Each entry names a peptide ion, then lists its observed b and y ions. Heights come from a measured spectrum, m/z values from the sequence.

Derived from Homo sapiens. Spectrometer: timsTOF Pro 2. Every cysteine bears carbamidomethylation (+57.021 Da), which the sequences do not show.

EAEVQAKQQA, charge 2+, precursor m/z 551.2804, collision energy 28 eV
Masse 330.130, Int. 67 b3+
Masse 474.267, Int. 93 y4+
Masse 545.304, Int. 90 y5+
Masse 557.257, Int. 50 b5+
Masse 673.363, Int. 85 y6+
Masse 756.389, Int. 41 b7+
Masse 772.431, Int. 62 y7+
Masse 884.447, Int. 27 b8+
Masse 901.474, Int. 100 y8+

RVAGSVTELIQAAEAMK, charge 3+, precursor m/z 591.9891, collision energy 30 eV
Masse 278.153, Int. 36 y2+
Masse 336.195, Int. 22 b7++
Masse 349.190, Int. 45 y3+
Masse 374.687, Int. 41 y7++
Masse 400.717, Int. 21 b8++
Masse 431.229, Int. 34 y8++
Masse 457.259, Int. 29 b9++
Masse 471.267, Int. 31 b5+
Masse 478.233, Int. 93 y4+
Masse 513.801, Int. 10 b10++
Masse 549.270, Int. 41 y5+
Masse 570.336, Int. 38 b6+
Masse 602.816, Int. 22 y11++
Masse 613.349, Int. 27 b12++
Masse 620.307, Int. 60 y6+
Masse 648.867, Int. 29 b13++
Masse 671.383, Int. 20 b7+
Masse 748.366, Int. 100 y7+
Masse 759.895, Int. 26 y15++
Masse 800.426, Int. 96 b8+
Masse 861.450, Int. 44 y8+
Masse 913.510, Int. 97 b9+
Masse 974.534, Int. 19 y9+
Masse 1026.594, Int. 32 b10+
Masse 1103.577, Int. 14 y10+
Masse 1154.653, Int. 11 b11+
Masse 1204.624, Int. 9 y11+
Masse 1225.690, Int. 18 b12+

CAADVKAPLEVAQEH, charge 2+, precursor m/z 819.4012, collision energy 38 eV
Masse 232.075, Int. 46 b2+
Masse 285.119, Int. 54 y2+
Masse 303.112, Int. 53 b3+
Masse 413.178, Int. 52 y3+
Masse 418.139, Int. 38 b4+
Masse 484.215, Int. 74 y4+
Masse 517.208, Int. 100 b5+
Masse 583.283, Int. 49 y5+
Masse 645.302, Int. 55 b6+
Masse 716.340, Int. 23 b7+
Masse 825.410, Int. 38 y7+
Masse 922.463, Int. 37 y8+
Masse 926.476, Int. 48 b9+
Masse 993.500, Int. 46 y9+
Masse 1121.595, Int. 33 y10+
Masse 1154.587, Int. 13 b11+
Masse 1406.727, Int. 61 y13+
Masse 1482.726, Int. 7 b14+

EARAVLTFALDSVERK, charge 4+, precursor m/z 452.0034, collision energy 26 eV
Masse 428.225, Int. 56 b4+
Masse 432.257, Int. 25 y3+
Masse 459.256, Int. 100 y8++
Masse 527.294, Int. 66 b5+
Masse 531.325, Int. 96 y4+
Masse 583.314, Int. 99 y10++
Masse 618.357, Int. 54 y5+
Masse 640.378, Int. 18 b6+
Masse 733.384, Int. 50 y6+
Masse 846.468, Int. 80 y7+
Masse 917.505, Int. 33 y8+
Masse 1072.615, Int. 34 b10+

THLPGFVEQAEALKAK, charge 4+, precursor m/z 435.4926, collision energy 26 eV
Masse 239.114, Int. 52 b2+
Masse 352.198, Int. 86 b3+
Masse 506.272, Int. 78 b5+
Masse 530.366, Int. 54 y5+
Masse 653.341, Int. 54 b6+
Masse 659.409, Int. 53 y6+
Masse 730.446, Int. 72 y7+
Masse 858.504, Int. 100 y8+
Masse 987.547, Int. 41 y9+

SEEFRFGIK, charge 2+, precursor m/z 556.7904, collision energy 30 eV
Masse 217.082, Int. 47 b2+
Masse 317.218, Int. 57 y3+
Masse 346.124, Int. 51 b3+
Masse 464.287, Int. 38 y4+
Masse 493.193, Int. 44 b4+
Masse 620.388, Int. 36 y5+
Masse 649.294, Int. 100 b5+
Masse 767.456, Int. 26 y6+
Masse 796.362, Int. 28 b6+
Masse 853.384, Int. 33 b7+
Masse 896.499, Int. 18 y7+
Masse 966.468, Int. 65 b8+
Masse 1025.542, Int. 47 y8+

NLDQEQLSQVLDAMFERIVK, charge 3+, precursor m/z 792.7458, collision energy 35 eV
Masse 228.134, Int. 53 b2+
Masse 343.161, Int. 43 b3+
Masse 471.220, Int. 28 b4+
Masse 497.281, Int. 63 y8++
Masse 554.795, Int. 54 y9++
Masse 600.262, Int. 37 b5+
Masse 611.337, Int. 100 y10++
Masse 768.416, Int. 68 y13++
Masse 824.958, Int. 48 y14++
Masse 841.405, Int. 24 b7+
Masse 888.987, Int. 35 y15++
Masse 922.518, Int. 37 y7+
Masse 953.509, Int. 52 y16++
Masse 993.555, Int. 16 y8+
Masse 1009.486, Int. 28 b17++
Masse 1017.538, Int. 38 y17++
Masse 1056.496, Int. 32 b9+
Masse 1066.028, Int. 40 b18++
Masse 1075.052, Int. 87 y18++
Masse 1108.582, Int. 45 y9+
Masse 1155.564, Int. 23 b10+
Masse 1221.666, Int. 30 y10+

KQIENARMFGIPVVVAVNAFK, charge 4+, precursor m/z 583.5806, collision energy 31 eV
Masse 257.161, Int. 20 b2+
Masse 294.181, Int. 15 y2+
Masse 370.245, Int. 8 b3+
Masse 420.738, Int. 18 b7++
Masse 479.261, Int. 18 y4+
Masse 486.258, Int. 16 b8++
Masse 499.287, Int. 10 b4+
Masse 522.316, Int. 13 y10++
Masse 559.792, Int. 21 b9++
Masse 578.330, Int. 7 y5+
Masse 588.303, Int. 28 b10++
Masse 644.845, Int. 100 b11++
Masse 649.367, Int. 59 y6+
Masse 693.372, Int. 22 b12++
Masse 742.906, Int. 62 b13++
Masse 746.423, Int. 1 y14++
Masse 748.435, Int. 23 y7+
Masse 792.440, Int. 25 b14++
Masse 841.974, Int. 22 b15++
Masse 847.504, Int. 24 y8+
Masse 946.572, Int. 11 y9+
Masse 971.509, Int. 10 b8+
Masse 1043.625, Int. 13 y10+
Masse 1118.578, Int. 9 b9+
Masse 1175.599, Int. 9 b10+
Masse 1288.683, Int. 8 b11+
Masse 1484.804, Int. 1 b13+

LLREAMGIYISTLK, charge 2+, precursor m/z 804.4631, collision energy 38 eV
Masse 260.197, Int. 100 y2+
Masse 361.245, Int. 55 y3+
Masse 383.277, Int. 62 b3+
Masse 448.277, Int. 89 y4+
Masse 561.361, Int. 62 y5+
Masse 714.397, Int. 71 b6+
Masse 724.424, Int. 40 y6+
Masse 771.418, Int. 16 b7+
Masse 837.508, Int. 55 y7+
Masse 884.502, Int. 88 b8+
Masse 894.529, Int. 41 y8+
Masse 1025.570, Int. 55 y9+
Masse 1047.566, Int. 89 b9+
Masse 1096.607, Int. 57 y10+
Masse 1160.650, Int. 42 b10+
Masse 1225.650, Int. 36 y11+
Masse 1247.682, Int. 95 b11+
Masse 1348.729, Int. 30 b12+
Masse 1461.813, Int. 45 b13+